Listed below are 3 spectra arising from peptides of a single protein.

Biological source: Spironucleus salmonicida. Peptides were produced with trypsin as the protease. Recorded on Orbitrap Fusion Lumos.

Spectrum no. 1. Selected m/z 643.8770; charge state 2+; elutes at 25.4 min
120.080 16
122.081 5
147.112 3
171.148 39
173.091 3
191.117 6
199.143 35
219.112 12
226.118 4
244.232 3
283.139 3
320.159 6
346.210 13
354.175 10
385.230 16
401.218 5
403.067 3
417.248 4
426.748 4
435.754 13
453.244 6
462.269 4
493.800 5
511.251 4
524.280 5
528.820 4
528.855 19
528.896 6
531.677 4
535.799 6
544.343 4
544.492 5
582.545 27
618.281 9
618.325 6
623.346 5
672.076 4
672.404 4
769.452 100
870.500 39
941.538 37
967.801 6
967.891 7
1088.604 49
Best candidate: VVFATPQQVAVK
Probability correct: 0.99
Peak assignments:
120.080 16 imm(F)
122.081 5 unknown
147.112 3 y1+
171.148 39 a2+
173.091 3 int. AT
191.117 6 int. FA-CO
199.143 35 b2+
219.112 12 int. FA
226.118 4 int. PQ
244.232 3 unknown
283.139 3 unknown
320.159 6 int. FAT
346.210 13 b3+
354.175 10 int. PQQ
385.230 16 y7++
401.218 5 unknown
403.067 3 unknown
417.248 4 b4+
426.748 4 y8-H2O++
435.754 13 y8++
453.244 6 int. PQQV
462.269 4 y9-H2O++
493.800 5 unknown
511.251 4 unknown
524.280 5 int. PQQVA
528.820 4 unknown
528.855 19 unknown
528.896 6 unknown
531.677 4 unknown
535.799 6 y10-H2O++
544.343 4 y5+
544.492 5 unknown
582.545 27 unknown
618.281 9 unknown
618.325 6 unknown
623.346 5 int. PQQVAV
672.076 4 unknown
672.404 4 y6+
769.452 100 y7+
870.500 39 y8+
941.538 37 y9+
967.801 6 unknown
967.891 7 unknown
1088.604 49 y10+

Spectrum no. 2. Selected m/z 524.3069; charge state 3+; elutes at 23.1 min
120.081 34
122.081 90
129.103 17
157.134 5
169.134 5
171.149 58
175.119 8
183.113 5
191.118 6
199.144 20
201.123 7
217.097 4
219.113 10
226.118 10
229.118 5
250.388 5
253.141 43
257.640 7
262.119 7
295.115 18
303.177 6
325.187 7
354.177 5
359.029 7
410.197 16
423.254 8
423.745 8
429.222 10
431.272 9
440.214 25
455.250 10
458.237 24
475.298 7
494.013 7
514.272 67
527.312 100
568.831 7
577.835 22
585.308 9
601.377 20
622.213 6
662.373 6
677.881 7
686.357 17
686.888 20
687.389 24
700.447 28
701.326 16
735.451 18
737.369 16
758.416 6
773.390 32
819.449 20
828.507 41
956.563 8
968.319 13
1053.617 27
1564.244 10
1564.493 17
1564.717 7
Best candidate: VVFATPQQVAVKQR
Probability correct: 0.99
Peak assignments:
120.081 34 imm(F)
122.081 90 unknown
129.103 17 unknown
157.134 5 unknown
169.134 5 unknown
171.149 58 a2+
175.119 8 y1+
183.113 5 unknown
191.118 6 unknown
199.144 20 b2+
201.123 7 unknown
217.097 4 unknown
219.113 10 unknown
226.118 10 unknown
229.118 5 unknown
250.388 5 unknown
253.141 43 unknown
257.640 7 unknown
262.119 7 unknown
295.115 18 unknown
303.177 6 y2+
325.187 7 unknown
354.177 5 int. PQQ
359.029 7 unknown
410.197 16 unknown
423.254 8 unknown
423.745 8 unknown
429.222 10 unknown
431.272 9 y3+
440.214 25 unknown
455.250 10 unknown
458.237 24 unknown
475.298 7 unknown
494.013 7 unknown
514.272 67 unknown
527.312 100 y9++
568.831 7 y10-H2O++
577.835 22 y10++
585.308 9 unknown
601.377 20 y5+
622.213 6 unknown
662.373 6 unknown
677.881 7 y12-H2O++
686.357 17 unknown
686.888 20 y12++
687.389 24 y12++ iso1
700.447 28 y6+
701.326 16 unknown
735.451 18 unknown
737.369 16 unknown
758.416 6 unknown
773.390 32 unknown
819.449 20 unknown
828.507 41 y7+
956.563 8 y8+
968.319 13 unknown
1053.617 27 y9+
1564.244 10 unknown
1564.493 17 unknown
1564.717 7 unknown

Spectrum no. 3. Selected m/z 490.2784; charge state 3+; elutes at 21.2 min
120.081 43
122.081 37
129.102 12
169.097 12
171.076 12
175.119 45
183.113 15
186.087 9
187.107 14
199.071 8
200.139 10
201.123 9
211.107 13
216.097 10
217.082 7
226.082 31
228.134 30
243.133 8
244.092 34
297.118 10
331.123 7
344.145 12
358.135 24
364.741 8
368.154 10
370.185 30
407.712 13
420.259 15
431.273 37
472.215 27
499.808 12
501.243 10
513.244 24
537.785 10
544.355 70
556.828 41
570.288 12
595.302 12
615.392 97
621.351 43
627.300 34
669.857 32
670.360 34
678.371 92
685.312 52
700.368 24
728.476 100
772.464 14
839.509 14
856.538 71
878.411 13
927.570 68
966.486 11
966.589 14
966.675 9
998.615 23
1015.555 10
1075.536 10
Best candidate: INENAAQLALQKR
Probability correct: 0.99
Peak assignments:
120.081 43 unknown
122.081 37 unknown
129.102 12 unknown
169.097 12 unknown
171.076 12 unknown
175.119 45 y1+
183.113 15 unknown
186.087 9 int. NA
187.107 14 unknown
199.071 8 unknown
200.139 10 a2+
201.123 9 unknown
211.107 13 b2-NH3+
216.097 10 int. NE-CO
217.082 7 unknown
226.082 31 int. NE-H2O
228.134 30 b2+
243.133 8 unknown
244.092 34 int. NE
297.118 10 unknown
331.123 7 unknown
344.145 12 unknown
358.135 24 int. NEN
364.741 8 y6++
368.154 10 unknown
370.185 30 unknown
407.712 13 unknown
420.259 15 y7-NH3++
431.273 37 y3+
472.215 27 unknown
499.808 12 y9++
501.243 10 unknown
513.244 24 unknown
537.785 10 unknown
544.355 70 y4+
556.828 41 y10++
570.288 12 unknown
595.302 12 unknown
615.392 97 y5+
621.351 43 y11++
627.300 34 unknown
669.857 32 y12-NH3++
670.360 34 y12-NH3++ iso1
678.371 92 y12++
685.312 52 unknown
700.368 24 unknown
728.476 100 y6+
772.464 14 unknown
839.509 14 y7-NH3+
856.538 71 y7+
878.411 13 unknown
927.570 68 y8+
966.486 11 unknown
966.589 14 unknown
966.675 9 unknown
998.615 23 y9+
1015.555 10 unknown
1075.536 10 unknown

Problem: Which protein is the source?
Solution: Uncharacterized protein (SS50377_10138, V6M7T1).

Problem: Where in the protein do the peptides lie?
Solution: VVFATPQQVAVK (124-135), VVFATPQQVAVKQR (124-137), INENAAQLALQKR (337-349).

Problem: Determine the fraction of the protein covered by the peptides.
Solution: 6%, that is 27 of 434 residues.